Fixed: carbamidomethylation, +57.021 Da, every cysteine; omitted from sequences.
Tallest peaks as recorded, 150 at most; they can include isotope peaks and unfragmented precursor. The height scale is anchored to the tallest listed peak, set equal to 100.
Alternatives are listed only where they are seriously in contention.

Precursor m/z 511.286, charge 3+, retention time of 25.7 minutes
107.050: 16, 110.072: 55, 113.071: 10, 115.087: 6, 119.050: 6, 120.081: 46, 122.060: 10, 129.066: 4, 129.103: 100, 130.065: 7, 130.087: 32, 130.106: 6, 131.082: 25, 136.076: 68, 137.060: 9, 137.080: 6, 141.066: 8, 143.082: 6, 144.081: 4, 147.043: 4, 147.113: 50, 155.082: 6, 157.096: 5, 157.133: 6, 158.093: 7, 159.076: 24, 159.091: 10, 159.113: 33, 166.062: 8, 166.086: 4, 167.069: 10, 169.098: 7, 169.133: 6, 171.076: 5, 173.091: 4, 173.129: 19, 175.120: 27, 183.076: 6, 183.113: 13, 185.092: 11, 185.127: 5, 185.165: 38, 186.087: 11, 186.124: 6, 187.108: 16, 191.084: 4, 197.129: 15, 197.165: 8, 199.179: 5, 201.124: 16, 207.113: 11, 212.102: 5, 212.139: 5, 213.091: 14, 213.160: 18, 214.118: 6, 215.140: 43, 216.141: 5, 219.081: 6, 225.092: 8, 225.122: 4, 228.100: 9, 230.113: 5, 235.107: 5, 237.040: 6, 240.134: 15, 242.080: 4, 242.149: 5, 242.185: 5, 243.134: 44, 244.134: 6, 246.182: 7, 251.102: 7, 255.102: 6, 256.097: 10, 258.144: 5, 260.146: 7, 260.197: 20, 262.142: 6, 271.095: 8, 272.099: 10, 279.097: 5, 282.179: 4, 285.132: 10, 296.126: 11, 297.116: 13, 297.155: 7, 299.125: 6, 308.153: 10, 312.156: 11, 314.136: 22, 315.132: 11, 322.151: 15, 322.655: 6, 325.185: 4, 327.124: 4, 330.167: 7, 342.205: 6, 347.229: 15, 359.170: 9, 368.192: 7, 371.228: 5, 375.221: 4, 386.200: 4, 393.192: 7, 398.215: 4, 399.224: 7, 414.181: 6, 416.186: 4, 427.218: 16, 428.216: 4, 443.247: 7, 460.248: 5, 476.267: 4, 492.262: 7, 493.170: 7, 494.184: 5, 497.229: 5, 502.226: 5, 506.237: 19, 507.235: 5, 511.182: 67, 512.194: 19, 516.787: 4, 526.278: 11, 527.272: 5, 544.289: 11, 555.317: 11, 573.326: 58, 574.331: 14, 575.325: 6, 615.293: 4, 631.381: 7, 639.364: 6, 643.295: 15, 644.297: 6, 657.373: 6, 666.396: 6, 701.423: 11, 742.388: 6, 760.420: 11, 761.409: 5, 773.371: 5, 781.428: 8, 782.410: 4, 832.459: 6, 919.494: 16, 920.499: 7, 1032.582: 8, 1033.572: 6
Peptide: ASVLELSMKPSELK - 99%
PTMs: none
Formula: C67H118N16O22S
Theoretical neutral mass: 1530.8327 Da
Explained intensity: 25%
Bonds covered: 11 of 13
From protein: rRNA biogenesis protein RRP5 (RRP5, Q05022)
Species: Saccharomyces cerevisiae
Stretches of unproven order: A1-S2, S11-E12
Assigned peaks:
y1-H2O	129.103
y5	573.326
y1	147.113
y1-NH3	130.087
a2	131.082
b2	159.076
y2	260.197
y8	919.494
b3-H2O	240.134
y5 13C	574.331
y5-H2O	555.317
y6	701.423
y9	1032.582
b2-H2O	141.066
y8 13C	920.499
y1-H2O 13C	130.106
y7	832.459
y6-H2O²⁺	342.205
y2-H2O	242.185
y8²⁺	460.248
b4	371.228
b3	258.144
y9²⁺	516.787
y4	476.267

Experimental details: The biological material was derived from Saccharomyces cerevisiae. Experimental condition: strain: BY4741; material: anti-HA immunoprecipitate of cell lysate; genotype: rub1 deletion expressing HA-tagged P. falciparum NEDD8; treatment: anti-HA immunoprecipitation; medium: YPD; extract: in-gel tryptic digest. Peptides were generated by digestion with trypsin. Fragmentation was carried out by HCD, with Q Exactive HF as the instrument.